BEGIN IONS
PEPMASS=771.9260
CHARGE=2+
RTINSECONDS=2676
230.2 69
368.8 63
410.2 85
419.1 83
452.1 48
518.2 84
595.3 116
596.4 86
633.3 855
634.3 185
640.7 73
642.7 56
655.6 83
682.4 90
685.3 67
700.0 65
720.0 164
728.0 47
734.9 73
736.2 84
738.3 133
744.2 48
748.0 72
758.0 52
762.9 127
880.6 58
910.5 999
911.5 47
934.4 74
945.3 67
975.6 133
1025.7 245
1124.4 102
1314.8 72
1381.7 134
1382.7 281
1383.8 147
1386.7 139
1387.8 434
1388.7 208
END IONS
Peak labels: y3+ = 595.3, y4+ = 682.4, y6+ = 910.5, y7+ = 1025.7, y8+ = 1124.4, b1+ = 419.1, b2+ = 518.2, b3+ = 633.3, precursor-H2O++ = 762.9, b3+ iso1 = 634.3, y6+ iso1 = 911.5
Match: (tmtpro)-NVDPMSSGK(tmtpro)
Match probability: 98%
Modifications: a TMTpro tag on the N-terminus and a TMTpro tag on K9 | Formula: C53[13C]14H113N13[15N]4O21S | Calculated monoisotopic mass: 1541.8369 Da | Error: +0.4 ppm | Matched intensity: 49% | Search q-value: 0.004 | Source protein: G protein-regulated inducer of neurite outgrowth 1 (GPRIN1, Q7Z2K8) | Organism: Homo sapiens | Residues whose order the peaks leave open: P4-M5, S7-K9

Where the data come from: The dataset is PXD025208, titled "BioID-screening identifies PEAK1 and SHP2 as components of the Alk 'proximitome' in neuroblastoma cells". Biological source: Homo sapiens. Recorded for this sample: strain: neuroblastoma cell line expressing inducible ALK-BirA*; material: cells; extract: streptavidin pull-down of biotinylated proteins. Protein cleavage by trypsin. The peptide ions were fragmented by CID; the mass spectrometer was Orbitrap Fusion Lumos. Fragment tolerance: 0.5 m/z.